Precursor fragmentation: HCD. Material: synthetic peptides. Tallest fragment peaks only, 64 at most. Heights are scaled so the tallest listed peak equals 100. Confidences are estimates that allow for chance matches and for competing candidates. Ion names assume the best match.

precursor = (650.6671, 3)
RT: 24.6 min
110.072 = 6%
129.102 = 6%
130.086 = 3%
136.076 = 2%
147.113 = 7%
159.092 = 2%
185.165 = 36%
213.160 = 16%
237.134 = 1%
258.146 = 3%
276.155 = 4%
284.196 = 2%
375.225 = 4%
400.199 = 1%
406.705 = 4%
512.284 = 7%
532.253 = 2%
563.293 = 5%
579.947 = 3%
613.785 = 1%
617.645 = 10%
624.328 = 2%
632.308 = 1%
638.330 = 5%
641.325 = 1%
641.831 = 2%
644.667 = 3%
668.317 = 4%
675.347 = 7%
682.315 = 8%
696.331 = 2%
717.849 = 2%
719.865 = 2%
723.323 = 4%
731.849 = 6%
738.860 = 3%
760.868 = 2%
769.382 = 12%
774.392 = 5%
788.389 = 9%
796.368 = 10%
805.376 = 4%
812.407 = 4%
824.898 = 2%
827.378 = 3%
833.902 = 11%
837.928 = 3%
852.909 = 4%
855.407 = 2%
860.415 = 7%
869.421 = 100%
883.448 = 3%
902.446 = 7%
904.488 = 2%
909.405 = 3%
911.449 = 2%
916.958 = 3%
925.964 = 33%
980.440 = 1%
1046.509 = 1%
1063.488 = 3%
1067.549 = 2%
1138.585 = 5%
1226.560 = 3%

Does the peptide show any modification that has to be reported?
No, none to report.

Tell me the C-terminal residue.
K (lysine).

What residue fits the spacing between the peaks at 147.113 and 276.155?
The match is glutamate (E): gap 129.042, residue mass 129.043.

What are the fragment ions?
| m/z | ion |
|---|---|
| 147.11 | y(1) +K |
| 276.16 | y(2) +E |
| 375.23 | y(3) +V |
| 512.28 | y(4) +H |
| 675.35 | y(5) +Y |
| 812.41 | y(6) +H |
| 406.71 | y(6)²⁺ |
| 883.45 | y(7) +A |
| 1046.51 | y(8) +Y |
| 769.38 | y(12)²⁺ |
| 833.90 | y(13)²⁺ +E |
| 869.42 | y(14)²⁺ +A |
| 579.95 | y(14)³⁺ |
| 925.96 | y(15)²⁺ +L |
| 617.65 | y(15)³⁺ |
| 213.16 | b(2) +VL |
| 284.20 | b(3) +A |
| 904.49 | b(8) |
| 1067.55 | b(9) +Y |
| 1138.59 | b(10) +A |
| 638.33 | b(11)²⁺ +H |
| 719.87 | b(12)²⁺ +Y |
| 788.39 | b(13)²⁺ +H |
| 837.93 | b(14)²⁺ +V |
| 902.45 | b(15)²⁺ +E |
| 129.10 | y(1)-H2O |
| 130.09 | y(1)-NH3 |
| 258.15 | y(2)-H2O |
| 760.87 | y(12)-NH3²⁺ |
| 824.90 | y(13)-H2O²⁺ |
| 860.42 | y(14)-H2O²⁺ |
| 916.96 | y(15)-H2O²⁺ |
| 185.17 | a(2) |
| 644.67 | precursor-H2O³⁺ |
| 237.13 | HV internal |
| 400.20 | YHV internal |
| 110.07 | Imm-H |
| 136.08 | Imm-Y |

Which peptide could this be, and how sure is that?
VLAEYRTAYAHYHVEK (prob. 99%)